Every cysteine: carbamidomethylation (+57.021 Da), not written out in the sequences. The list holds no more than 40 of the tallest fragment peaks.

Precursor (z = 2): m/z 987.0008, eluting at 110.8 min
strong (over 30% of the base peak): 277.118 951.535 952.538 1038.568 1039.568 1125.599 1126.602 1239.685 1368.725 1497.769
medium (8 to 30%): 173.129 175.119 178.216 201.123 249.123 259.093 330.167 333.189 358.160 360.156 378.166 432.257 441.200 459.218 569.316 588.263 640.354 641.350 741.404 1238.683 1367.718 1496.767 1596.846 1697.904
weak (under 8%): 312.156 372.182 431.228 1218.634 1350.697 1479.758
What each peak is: 175.119 [y1]; 333.189 [y3]; 432.257 [y4]; 569.316 [y5]; 640.354 [y6]; 741.404 [y7]; 951.535 [y9]; 1038.568 [y10]; 1125.599 [y11]; 1238.683 [y12]; 1367.718 [y13]; 1496.767 [y14]; 277.118 [b2]; 378.166 [b3]; 1350.697 [y13-NH3]; 1479.758 [y14-NH3]; 360.156 [b3-H2O]; 459.218 [b4-H2O]; 588.263 [b5-H2O]; 249.123 [a2]; 173.129 [int(TV-CO)]; 201.123 [int(TV)]; 259.093 [int(EE)]; 312.156 [int(ETV-H2O)]; 330.167 [int(ETV)]; 358.160 [int(VEE)]; 952.538 [y9 isotope]; 1039.568 [y10 isotope]
Sequence: FETVEELSSPLTAHVTGR (0.99)
Chemical formula: C86H137N23O30; Error: -1.6 ppm; Explained intensity: 68%; Protein: Retinoid isomerohydrolase (RPE65, Q16518); Position in protein: 16-33; Species: Homo sapiens; Order not fixed by the main ion series: F1-E2, P10-L11, T16-G17

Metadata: This one is from Homo sapiens. The sample: material: retinal pigment epithelium, organelle-enriched fraction; clinical group: early AMD (Minnesota Grading System stage 2). The protease here was trypsin. Tandem mass spectra were obtained on Orbitrap Fusion Lumos.